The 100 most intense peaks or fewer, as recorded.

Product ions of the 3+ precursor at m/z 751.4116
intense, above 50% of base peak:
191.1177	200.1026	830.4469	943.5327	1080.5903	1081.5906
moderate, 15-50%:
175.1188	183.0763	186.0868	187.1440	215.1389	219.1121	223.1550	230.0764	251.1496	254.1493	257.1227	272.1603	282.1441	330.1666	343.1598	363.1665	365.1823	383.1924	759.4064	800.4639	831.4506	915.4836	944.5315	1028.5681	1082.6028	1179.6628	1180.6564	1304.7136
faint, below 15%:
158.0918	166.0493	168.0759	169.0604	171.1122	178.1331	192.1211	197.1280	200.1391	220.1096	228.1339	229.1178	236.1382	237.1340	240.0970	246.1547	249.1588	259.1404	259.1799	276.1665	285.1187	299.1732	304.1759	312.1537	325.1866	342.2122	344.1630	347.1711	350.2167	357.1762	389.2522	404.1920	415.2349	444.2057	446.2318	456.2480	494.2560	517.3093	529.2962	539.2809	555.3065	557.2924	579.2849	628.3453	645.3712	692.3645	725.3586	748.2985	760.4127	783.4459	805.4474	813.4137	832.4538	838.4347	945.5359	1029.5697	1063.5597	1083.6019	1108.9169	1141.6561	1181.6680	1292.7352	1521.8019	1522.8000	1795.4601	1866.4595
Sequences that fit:
1) FAQGLTLDNLVHLANQQLTR [almost certain, 99%]
PTMs: none
Theoretical neutral mass: 2251.2073 Da
Precursor error: +2.5 ppm
Matched intensity: 76%
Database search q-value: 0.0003
Order not fixed by the main ion series: F1-A2, L5-L7, D8-N9
Annotation: 158.09 (y1-NH3); 171.11 (internal-GL); 175.12 (y1); 186.09 (internal-QG); 187.14 (internal-LT-CO); 191.12 (a2); 192.12 (a2 isotope); 197.13 (internal-LT-H2O); 200.10 (internal-AQ); 200.14 (internal-NL-CO); 215.14 (internal-LT); 219.11 (b2); 223.16 (internal-HL-CO); 228.13 (internal-NL); 229.12 (internal-LD); 230.08 (internal-DN); 237.13 (internal-VH); 251.15 (internal-HL); 254.15 (internal-GLT-H2O); 257.12 (internal-QQ); 259.14 (y2-NH3); 272.16 (internal-GLT); 276.17 (y2); 299.17 (internal-QGL); 312.15 (internal-TLD-H2O); 330.17 (internal-TLD); 343.16 (internal-LDN); 344.16 (internal-LDN isotope); 347.17 (b3); 350.22 (internal-LVH); 389.25 (y3); 404.19 (b4); 444.21 (internal-TLDN); 456.25 (internal-LDNL); 517.31 (y4); 628.35 (y5-NH3); 645.37 (y5); 759.41 (y6); 760.41 (y6 isotope); 813.41 (y7-NH3); 830.45 (y7); 831.45 (y7 isotope); 832.45 (y7 2nd isotope); 943.53 (y8); 944.53 (y8 isotope); 945.54 (y8 2nd isotope); 1063.56 (y9-NH3); 1080.59 (y9); 1081.59 (y9 isotope); 1082.60 (y9 2nd isotope); 1083.60 (y9 3rd isotope); 1179.66 (y10); 1180.66 (y10 isotope); 1181.67 (y10 2nd isotope); 1292.74 (y11); 1521.80 (y13); 1522.80 (y13 isotope)

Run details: Three runs acquired in data-dependent mode are present. Proteolysis was carried out with trypsin. Ion dissociation was performed by HCD.